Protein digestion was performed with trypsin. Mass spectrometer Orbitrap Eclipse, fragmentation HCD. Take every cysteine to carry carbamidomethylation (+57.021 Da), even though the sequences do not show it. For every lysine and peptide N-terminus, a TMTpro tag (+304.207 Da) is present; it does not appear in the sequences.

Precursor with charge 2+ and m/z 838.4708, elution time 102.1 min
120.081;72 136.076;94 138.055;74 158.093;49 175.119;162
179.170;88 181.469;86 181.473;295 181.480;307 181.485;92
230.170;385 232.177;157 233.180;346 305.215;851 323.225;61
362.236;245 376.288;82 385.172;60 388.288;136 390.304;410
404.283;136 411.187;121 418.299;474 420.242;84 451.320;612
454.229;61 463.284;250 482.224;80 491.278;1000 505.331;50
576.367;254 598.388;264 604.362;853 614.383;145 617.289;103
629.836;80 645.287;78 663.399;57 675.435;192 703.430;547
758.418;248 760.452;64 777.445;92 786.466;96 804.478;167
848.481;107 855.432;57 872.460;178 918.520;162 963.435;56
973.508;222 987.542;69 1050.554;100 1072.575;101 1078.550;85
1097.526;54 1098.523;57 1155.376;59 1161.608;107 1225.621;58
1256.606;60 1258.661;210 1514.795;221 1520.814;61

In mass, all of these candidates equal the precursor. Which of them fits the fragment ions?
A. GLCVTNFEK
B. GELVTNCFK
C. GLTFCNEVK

Result: B, GELVTNCFK. Ion matches (b and y): 3 for A, 14 for B and 4 for C.

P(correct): 99%
Peaks accounted for: Imm-F at 120.08; cleaved tag at 305.22; b1 at 362.24; y1 at 451.32; a2 at 463.28; b2 at 491.28; a3 at 576.37; y2 at 598.39; b3 at 604.36; a4 at 675.44; b4 at 703.43; y3 at 758.42; b5-H2O at 786.47; b5 at 804.48; y4-NH3 at 855.43; y4 at 872.46; b6 at 918.52; y5 at 973.51; a7 at 1050.55; y6 at 1072.58; b7 at 1078.55; b8 at 1225.62